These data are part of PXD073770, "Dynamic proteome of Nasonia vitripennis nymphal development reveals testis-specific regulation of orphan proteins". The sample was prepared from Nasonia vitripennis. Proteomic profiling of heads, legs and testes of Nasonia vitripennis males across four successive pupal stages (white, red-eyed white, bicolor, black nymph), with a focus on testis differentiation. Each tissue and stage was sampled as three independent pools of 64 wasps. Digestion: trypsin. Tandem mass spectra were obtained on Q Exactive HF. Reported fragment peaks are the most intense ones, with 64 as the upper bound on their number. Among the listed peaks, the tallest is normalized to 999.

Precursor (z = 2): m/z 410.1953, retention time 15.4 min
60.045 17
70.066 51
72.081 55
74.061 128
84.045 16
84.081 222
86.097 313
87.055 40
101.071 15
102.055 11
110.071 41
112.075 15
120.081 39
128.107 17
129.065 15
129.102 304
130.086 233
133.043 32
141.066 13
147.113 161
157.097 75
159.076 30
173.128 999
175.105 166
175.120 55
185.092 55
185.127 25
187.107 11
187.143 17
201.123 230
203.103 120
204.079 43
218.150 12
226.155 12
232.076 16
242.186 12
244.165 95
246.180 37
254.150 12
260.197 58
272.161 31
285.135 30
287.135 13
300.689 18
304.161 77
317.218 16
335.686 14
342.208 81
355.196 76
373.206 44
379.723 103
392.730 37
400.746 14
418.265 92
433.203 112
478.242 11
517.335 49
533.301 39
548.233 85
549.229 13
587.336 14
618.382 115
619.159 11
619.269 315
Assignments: y1 at 175.120, y2 at 304.161, y3 at 433.203, y4 at 548.233, y5 at 619.269, b2 at 201.123, b3 at 272.161, y2-NH3 at 287.135, b3-H2O at 254.150, a1 at 60.045, a2 at 173.128, a3 at 244.165, int LA at 185.127, E-H2O immonium at 84.045, L/I immonium at 86.097, E immonium at 102.055
Leading candidate: SLADEER (confident, 99%)
Molecular formula: C32H54N10O15
Theoretical neutral mass: 818.3770 Da
Precursor mass error: -1.2 ppm
Explained intensity: 46%
Backbone bonds with an ion: 5 of 6
Residues the ladder does not order: S1-L2
Looks chimeric with: TTTVTAVK/2 at m/z 410.74, with y1 at 147.113, b2 at 203.103, y2 at 246.180, y3 at 317.218, y4 at 418.265, y5 at 517.335, y6 at 618.382